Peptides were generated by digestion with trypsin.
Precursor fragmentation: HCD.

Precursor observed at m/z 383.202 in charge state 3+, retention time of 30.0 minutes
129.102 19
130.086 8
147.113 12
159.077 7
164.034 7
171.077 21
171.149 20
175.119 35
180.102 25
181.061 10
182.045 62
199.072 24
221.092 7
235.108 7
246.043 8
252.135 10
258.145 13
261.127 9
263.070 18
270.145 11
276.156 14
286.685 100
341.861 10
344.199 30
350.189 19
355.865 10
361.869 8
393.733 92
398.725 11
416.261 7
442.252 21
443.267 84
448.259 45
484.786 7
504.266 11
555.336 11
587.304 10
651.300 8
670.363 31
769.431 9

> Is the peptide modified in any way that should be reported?
Yes, it is modified: oxidation on M2.

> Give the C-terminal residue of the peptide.
It is arginine (R).

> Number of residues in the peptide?
Its length is 9 residues.

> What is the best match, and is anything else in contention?
1. DM[Oxidation]VVDIQRR, 99%

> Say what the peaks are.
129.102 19 unknown
130.086 8 unknown
147.113 12 unknown
159.077 7 unknown
164.034 7 unknown
171.077 21 unknown
171.149 20 unknown
175.119 35 y1
180.102 25 unknown
181.061 10 unknown
182.045 62 unknown
199.072 24 b2-CH4SO
221.092 7 unknown
235.108 7 unknown
246.043 8 unknown
252.135 10 unknown
258.145 13 unknown
261.127 9 unknown
263.070 18 b2
270.145 11 unknown
276.156 14 unknown
286.685 100 y4 2+
341.861 10 unknown
344.199 30 y5 2+
350.189 19 unknown
355.865 10 unknown
361.869 8 prec-CH4SO 3+
393.733 92 y6 2+
398.725 11 unknown
416.261 7 unknown
442.252 21 y3-NH3
443.267 84 y7 2+
448.259 45 unknown
484.786 7 unknown
504.266 11 unknown
555.336 11 y4-NH3
587.304 10 unknown
651.300 8 unknown
670.363 31 y5-NH3
769.431 9 y6-NH3